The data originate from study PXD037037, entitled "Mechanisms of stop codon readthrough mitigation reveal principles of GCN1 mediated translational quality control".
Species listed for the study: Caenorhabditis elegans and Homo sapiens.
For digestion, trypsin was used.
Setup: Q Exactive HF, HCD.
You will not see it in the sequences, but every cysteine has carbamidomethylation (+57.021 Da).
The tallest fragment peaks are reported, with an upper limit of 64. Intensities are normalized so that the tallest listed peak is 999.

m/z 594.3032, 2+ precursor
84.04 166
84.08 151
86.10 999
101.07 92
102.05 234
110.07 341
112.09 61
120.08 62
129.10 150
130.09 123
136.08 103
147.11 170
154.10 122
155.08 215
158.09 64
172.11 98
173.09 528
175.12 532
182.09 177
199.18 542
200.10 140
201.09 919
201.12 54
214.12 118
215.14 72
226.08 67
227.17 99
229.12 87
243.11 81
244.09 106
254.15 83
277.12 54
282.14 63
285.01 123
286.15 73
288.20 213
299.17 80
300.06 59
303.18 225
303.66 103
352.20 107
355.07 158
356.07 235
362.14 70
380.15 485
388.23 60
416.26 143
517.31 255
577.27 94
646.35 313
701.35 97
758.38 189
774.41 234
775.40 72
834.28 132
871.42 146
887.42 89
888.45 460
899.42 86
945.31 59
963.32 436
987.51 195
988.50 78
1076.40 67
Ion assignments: y1 +R at 175.12, y2 +Q at 303.18, y3 +I at 416.26, y4 +T at 517.31, y5 +E at 646.35, y6 +Q at 774.41, y7 +N at 888.45, y8 +V at 987.51, b2 +AE at 201.09, y1-NH3 at 158.09, y2-NH3 at 286.15, y7-NH3 at 871.42, b3-H2O at 282.14, a2 at 173.09, internal EV-CO at 201.12, internal VN at 214.12, internal TI at 215.14, internal EV at 229.12, internal NQ at 243.11, E-H2O immonium at 84.04, L/I immonium at 86.10, Q immonium at 101.07, E immonium at 102.05, R-NH3 immonium at 112.09
Best match: AEVNQETIQR
ID confidence: 99%
PTMs: none
Elemental formula: C48H82N16O19
Calculated monoisotopic mass: 1186.5942 Da
Matched intensity: 51%
Cleavages seen: 8 of 9
Taxon: Homo sapiens
Order not shown by the fragments: A1-E2